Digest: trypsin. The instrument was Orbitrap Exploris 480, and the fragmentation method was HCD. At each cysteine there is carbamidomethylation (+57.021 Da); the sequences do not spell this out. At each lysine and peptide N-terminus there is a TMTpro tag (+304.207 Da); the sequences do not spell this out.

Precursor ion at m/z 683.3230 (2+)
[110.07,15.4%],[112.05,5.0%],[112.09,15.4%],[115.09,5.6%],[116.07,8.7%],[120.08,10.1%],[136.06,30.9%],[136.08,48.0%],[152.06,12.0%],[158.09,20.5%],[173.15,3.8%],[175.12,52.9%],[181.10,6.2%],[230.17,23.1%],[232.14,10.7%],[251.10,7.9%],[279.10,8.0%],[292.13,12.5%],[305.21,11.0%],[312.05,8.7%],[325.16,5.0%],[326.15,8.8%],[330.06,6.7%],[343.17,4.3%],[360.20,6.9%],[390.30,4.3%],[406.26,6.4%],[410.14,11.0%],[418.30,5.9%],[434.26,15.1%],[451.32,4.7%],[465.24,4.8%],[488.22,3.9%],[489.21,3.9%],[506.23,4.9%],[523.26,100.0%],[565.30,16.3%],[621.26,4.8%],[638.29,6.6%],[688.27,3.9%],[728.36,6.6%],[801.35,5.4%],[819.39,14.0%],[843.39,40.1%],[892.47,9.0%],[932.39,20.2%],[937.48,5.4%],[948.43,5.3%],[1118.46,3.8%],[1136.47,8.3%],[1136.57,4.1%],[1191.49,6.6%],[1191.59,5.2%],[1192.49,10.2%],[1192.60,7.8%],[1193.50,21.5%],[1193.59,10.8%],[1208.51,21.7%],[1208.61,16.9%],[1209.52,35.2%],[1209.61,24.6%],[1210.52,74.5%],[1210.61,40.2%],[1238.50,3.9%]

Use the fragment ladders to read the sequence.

The 2+ precursor ion, m/z 683.3230, has neutral mass 1364.631 Da.

We read the y series from the C-terminus, starting from water plus a proton (19.018):
y1 175.12: +156.10 = R
y2 232.14: +57.02 = G
y3 360.20: +128.06 = Q
y4 523.26: +163.06 = Y
y5 638.29: +115.03 = D
y6 801.35: +163.06 = Y
y7 932.39: +131.04 = M
Subtract the last y ion from the whole peptide (MH+): 433.25 = E with the terminal +304.21

Here is the b series, read from the N-terminus and starting from a proton (1.007):
b1 434.26: +433.25 = E with the terminal +304.21
b2 565.30: +131.04 = M
b3 728.36: +163.06 = Y
b4 843.39: +115.03 = D

Sequence matched: EMYDYQGR (theoretical mass 1364.636 Da).

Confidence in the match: 0.99
Fragment assignments:
112.09: imm(R-NH3)
136.08: imm(Y)
158.09: y1-NH3
175.12: y1
232.14: y2
305.21: cleaved tag
343.17: y3-NH3
360.20: y3
406.26: a1
410.14: int. MYD
434.26: b1
506.23: y4-NH3
523.26: y4
565.30: b2
621.26: y5-NH3
638.29: y5
728.36: b3
801.35: y6
843.39: b4
932.39: y7